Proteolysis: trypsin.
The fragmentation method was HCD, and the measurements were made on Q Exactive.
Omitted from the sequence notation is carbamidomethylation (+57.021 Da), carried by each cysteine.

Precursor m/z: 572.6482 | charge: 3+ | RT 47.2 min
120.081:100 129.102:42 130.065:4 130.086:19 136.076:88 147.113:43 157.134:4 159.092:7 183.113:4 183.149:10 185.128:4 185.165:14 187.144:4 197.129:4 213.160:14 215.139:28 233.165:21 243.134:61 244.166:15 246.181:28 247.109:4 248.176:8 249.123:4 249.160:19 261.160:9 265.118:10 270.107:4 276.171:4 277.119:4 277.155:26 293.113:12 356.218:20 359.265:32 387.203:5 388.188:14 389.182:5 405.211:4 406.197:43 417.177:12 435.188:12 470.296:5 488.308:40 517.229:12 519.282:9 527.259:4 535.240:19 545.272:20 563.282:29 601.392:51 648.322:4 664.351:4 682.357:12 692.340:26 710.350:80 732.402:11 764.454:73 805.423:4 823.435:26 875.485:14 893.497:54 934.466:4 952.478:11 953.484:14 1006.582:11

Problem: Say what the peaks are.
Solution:
| m/z | ion |
|---|---|
| 147.113 | y1 |
| 246.181 | y2 |
| 359.265 | y3 |
| 488.308 | y4 |
| 601.392 | y5 |
| 764.454 | y6 |
| 893.497 | y7 |
| 1006.582 | y8 |
| 276.171 | b2 |
| 405.211 | b3 |
| 563.282 | b5 |
| 710.350 | b6 |
| 823.435 | b7 |
| 952.478 | b8 |
| 129.102 | y1-H2O |
| 130.086 | y1-NH3 |
| 470.296 | y4-H2O |
| 875.485 | y7-H2O |
| 387.203 | b3-H2O |
| 388.188 | b3-NH3 |
| 545.272 | b5-H2O |
| 692.340 | b6-H2O |
| 805.423 | b7-H2O |
| 934.466 | b8-H2O |
| 248.176 | a2 |
| 682.357 | a6 |
| 185.165 | internal IV-CO |
| 213.160 | internal IV |
| 215.139 | internal LE-CO |
| 233.165 | internal FL-CO |
| 243.134 | internal LE |
| 249.123 | internal TF |
| 249.160 | internal YL-CO |
| 261.160 | internal FL |
| 265.118 | internal EY-CO |
| 277.119 | internal FE |
| 277.155 | internal YL |
| 293.113 | internal EY |
| 356.218 | internal LEI |
| 406.197 | internal LEY |
| 435.188 | internal FEGT |
| 519.282 | internal LEYL |
| 535.240 | internal EYLE |
| 120.081 | imm F |
| 136.076 | imm Y |

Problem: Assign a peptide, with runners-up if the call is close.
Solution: KFEGTFLEYLEIVK
Est. probability: 99%